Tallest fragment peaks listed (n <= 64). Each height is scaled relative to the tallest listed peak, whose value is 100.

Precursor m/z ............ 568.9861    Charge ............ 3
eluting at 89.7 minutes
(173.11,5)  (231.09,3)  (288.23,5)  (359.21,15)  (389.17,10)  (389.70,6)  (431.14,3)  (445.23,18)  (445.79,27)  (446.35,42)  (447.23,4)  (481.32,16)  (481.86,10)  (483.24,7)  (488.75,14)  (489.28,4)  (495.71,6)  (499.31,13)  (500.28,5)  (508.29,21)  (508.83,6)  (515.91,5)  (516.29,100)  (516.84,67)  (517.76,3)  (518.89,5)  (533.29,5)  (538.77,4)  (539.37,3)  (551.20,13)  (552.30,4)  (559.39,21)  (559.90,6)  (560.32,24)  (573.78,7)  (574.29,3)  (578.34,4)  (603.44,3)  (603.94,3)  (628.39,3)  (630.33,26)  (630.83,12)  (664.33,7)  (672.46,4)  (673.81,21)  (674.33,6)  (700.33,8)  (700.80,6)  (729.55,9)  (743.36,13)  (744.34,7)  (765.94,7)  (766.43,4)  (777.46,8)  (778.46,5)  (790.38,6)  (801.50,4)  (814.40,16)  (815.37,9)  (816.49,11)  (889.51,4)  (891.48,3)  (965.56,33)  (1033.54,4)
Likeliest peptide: [TMTpro]-GESPDVSGLLSALR
Probability: 0.99
Formula: C67[13C]7H126N18[15N]2O25
Theoretical neutral mass: 1703.9379 Da
Mass error: -0.8 ppm
Cleavages seen: 11 of 13
Species: Streptomyces formicae
Measured neutral mass: 1703.936 Da
Order taken from the database: G1-S3
Fragment ions:
mz,ion
288.23,y2
359.21,y3
446.35,y4
559.39,y5
729.55,y7
816.49,y8
516.29,y10++
578.34,b3
790.38,b5
889.51,b6
445.23,b6++
488.75,b7++
1033.54,b8
516.84,b8++
573.78,b9++
630.33,b10++
673.81,b11++
765.94,b13++
560.32,b3-H2O
508.29,b8-H2O++
447.23,y4 iso1

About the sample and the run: The sample was sourced from Streptomyces formicae. Recorded for this sample: material: whole-cell biomass; medium: SFM agar; time: 5 days growth. Digest: trypsin. The instrument was Orbitrap Eclipse, and the fragmentation method was CID. Expect fragment mass errors of up to 0.5 m/z.